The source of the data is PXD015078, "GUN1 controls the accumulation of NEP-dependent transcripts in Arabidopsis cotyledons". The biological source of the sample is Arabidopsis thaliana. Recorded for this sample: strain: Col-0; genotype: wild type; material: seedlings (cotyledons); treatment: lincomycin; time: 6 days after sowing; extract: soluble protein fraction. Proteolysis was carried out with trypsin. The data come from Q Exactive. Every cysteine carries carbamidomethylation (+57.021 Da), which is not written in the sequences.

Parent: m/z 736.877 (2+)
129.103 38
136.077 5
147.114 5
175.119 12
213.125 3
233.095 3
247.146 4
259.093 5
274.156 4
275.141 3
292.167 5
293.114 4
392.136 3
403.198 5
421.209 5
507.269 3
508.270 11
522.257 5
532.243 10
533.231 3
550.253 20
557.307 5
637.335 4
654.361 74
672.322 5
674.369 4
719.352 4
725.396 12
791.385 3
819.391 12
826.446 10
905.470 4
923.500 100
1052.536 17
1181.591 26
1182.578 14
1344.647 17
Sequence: KYEEPTAPPPSTR - 99%
Residues the ladder does not order: P9-T12
Peak labels:
129.103 38 ?
136.077 5 Y immonium
147.114 5 ?
175.119 12 y1
213.125 3 ?
233.095 3 ?
247.146 4 ?
259.093 5 EE internal
274.156 4 b2-H2O
275.141 3 b2-NH3
292.167 5 b2
293.114 4 YE internal
392.136 3 ?
403.198 5 b3-H2O
421.209 5 b3
507.269 3 ?
508.270 11 ?
522.257 5 a4
532.243 10 b4-H2O
533.231 3 b4-NH3
550.253 20 b4
557.307 5 y5
637.335 4 y6-NH3
654.361 74 y6
672.322 5 ?
674.369 4 ?
719.352 4 ?
725.396 12 y7
791.385 3 ?
819.391 12 b7
826.446 10 y8
905.470 4 ?
923.500 100 y9
1052.536 17 y10
1181.591 26 y11
1182.578 14 ?
1344.647 17 y12